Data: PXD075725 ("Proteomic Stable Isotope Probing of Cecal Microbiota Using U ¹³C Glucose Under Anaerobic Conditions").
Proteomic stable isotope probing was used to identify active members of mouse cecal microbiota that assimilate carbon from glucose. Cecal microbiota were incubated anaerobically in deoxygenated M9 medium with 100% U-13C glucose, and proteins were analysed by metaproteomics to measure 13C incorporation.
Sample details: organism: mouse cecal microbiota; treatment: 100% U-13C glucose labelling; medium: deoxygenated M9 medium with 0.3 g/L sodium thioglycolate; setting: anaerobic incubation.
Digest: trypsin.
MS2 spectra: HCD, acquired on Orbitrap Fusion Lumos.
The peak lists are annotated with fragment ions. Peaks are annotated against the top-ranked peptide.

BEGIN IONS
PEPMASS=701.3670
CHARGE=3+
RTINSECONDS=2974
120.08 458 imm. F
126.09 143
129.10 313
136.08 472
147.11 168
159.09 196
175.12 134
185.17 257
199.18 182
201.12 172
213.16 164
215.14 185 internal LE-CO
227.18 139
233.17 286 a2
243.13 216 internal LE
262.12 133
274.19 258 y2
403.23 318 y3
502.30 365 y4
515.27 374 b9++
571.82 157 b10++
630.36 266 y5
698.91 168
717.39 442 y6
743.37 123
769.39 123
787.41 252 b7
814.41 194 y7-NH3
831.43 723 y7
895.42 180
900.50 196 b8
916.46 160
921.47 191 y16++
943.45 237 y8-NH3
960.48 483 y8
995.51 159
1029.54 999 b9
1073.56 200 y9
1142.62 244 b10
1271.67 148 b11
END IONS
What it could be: {"IFGRPTDLELENSQVERV": 0.99}
Modifications: none; Formula: C91H148N26O31; Calculated mass: 2101.0804 Da; Bond coverage: 11 of 17; Measured neutral mass: 2101.079 Da; Order not shown by the fragments: I1-F2, G3-D7, R17-V18